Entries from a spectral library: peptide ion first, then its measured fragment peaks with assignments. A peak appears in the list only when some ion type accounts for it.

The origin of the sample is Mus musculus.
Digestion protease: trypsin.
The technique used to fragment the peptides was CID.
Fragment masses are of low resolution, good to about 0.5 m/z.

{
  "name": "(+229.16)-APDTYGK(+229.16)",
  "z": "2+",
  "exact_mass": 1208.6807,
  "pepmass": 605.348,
  "Mz": [273.1, 301.2, 359.2, 376.2, 433.2, 455.2, 513.2, 514.3, 614.2, 697.2, 698.1, 777.2, 794.4, 812.4, 909.4],
  "intensity": [13, 35, 4, 13, 11, 5, 72, 5, 2, 67, 12, 5, 2, 2, 100],
  "label": ["a1", "b1", "y1-NH3", "y1", "y2", "y6²⁺", "b3", "b3 iso1", "b4", "y4", "y4 iso1", "b5", "y5-H2O", "y5", "y6"]
}
Chance of being right: 99%

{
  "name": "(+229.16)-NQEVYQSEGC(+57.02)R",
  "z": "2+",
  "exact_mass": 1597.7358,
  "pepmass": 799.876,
  "Mz": [316.3, 344.3, 375.1, 392.1, 444.3, 472.3, 521.1, 573.2, 601.2, 602.3, 608.2, 672.2, 700.2, 701.2, 719.1, 736.2, 791.2, 835.4, 863.3, 864.3, 899.3, 900.3, 991.4, 992.4, 998.5, 1060.4, 1078.4, 1109.3, 1127.5, 1179.6, 1207.6, 1238.4, 1255.3, 1264.5, 1424.5, 1425.5],
  "intensity": [3, 11, 5, 27, 4, 11, 2, 7, 35, 3, 11, 4, 30, 4, 4, 9, 100, 2, 19, 2, 26, 4, 26, 3, 28, 2, 9, 4, 17, 3, 42, 3, 12, 4, 6, 2],
  "label": ["a1", "b1", "y3-NH3", "y3", "a2", "b2", "y4", "a3", "b3", "b3 iso1", "y5", "a4", "b4", "b4 iso1", "y6-NH3", "y6", "parent-H2O²⁺", "a5", "b5", "b5 iso1", "y7", "y7 iso1", "b6", "b6 iso1", "y8", "b7-H2O", "b7", "y9-H2O", "y9", "a8", "b8", "y10-NH3", "y10", "b9", "b10", "b10 iso1"]
}
Chance of being right: 99%

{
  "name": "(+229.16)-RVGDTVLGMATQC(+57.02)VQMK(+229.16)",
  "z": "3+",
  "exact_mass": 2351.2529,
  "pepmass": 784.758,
  "Mz": [376.3, 507.2, 514.1, 580.0, 615.4, 635.2, 663.0, 665.8, 729.9, 734.2, 748.3, 758.4, 778.8, 809.8, 894.3, 923.5, 989.1],
  "intensity": [46, 31, 74, 29, 40, 59, 100, 29, 52, 27, 16, 45, 42, 38, 42, 63, 44],
  "label": ["y1", "y2", "b8²⁺ or a3", "b9²⁺", "b10²⁺", "y3", "y9²⁺", "b11²⁺", "b12²⁺", "y4", "y11²⁺", "b5", "parent-H2O³⁺", "b13²⁺", "y5", "b15²⁺", "b16²⁺"]
}
Chance of being right: 99%

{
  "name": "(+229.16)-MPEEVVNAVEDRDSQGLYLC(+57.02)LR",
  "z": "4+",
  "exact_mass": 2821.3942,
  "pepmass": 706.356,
  "Mz": [362.7, 448.2, 449.2, 458.1, 561.2, 670.2, 691.1, 716.1, 717.2, 724.2, 725.2, 800.1, 813.3, 815.2, 857.5, 862.9, 894.2, 895.2, 898.2, 955.3, 965.4, 993.9, 1050.2],
  "intensity": [7, 21, 7, 18, 30, 8, 9, 7, 3, 46, 26, 8, 32, 13, 9, 44, 9, 6, 14, 30, 19, 100, 13],
  "label": ["y5²⁺", "y3", "y3 iso1", "b2", "y4", "y17³⁺", "y11²⁺", "b4", "b4 iso1", "y5", "y5 iso1", "b12²⁺", "y13²⁺", "b5", "b13²⁺", "y14²⁺", "y7", "y7 iso1", "y15²⁺", "y16²⁺", "b15²⁺", "b16²⁺", "b17²⁺"]
}
Chance of being right: 99%

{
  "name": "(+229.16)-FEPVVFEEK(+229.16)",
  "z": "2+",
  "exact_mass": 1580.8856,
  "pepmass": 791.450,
  "Mz": [349.2, 376.3, 377.1, 478.2, 505.2, 506.2, 507.0, 634.2, 702.3, 781.3, 801.2, 802.1, 880.3, 881.5, 948.3, 979.4, 1076.5, 1077.6, 1187.5, 1205.4],
  "intensity": [9, 19, 20, 17, 18, 78, 8, 8, 15, 27, 13, 3, 15, 5, 7, 5, 100, 47, 4, 15],
  "label": ["a1", "y1", "b1", "a2", "y2", "b2", "b2 iso1", "y3", "b4", "y4", "b5", "b5 iso1", "y5", "y5 iso1", "b6", "y6", "y7", "y7 iso1", "y8-H2O", "y8"]
}
Chance of being right: 99%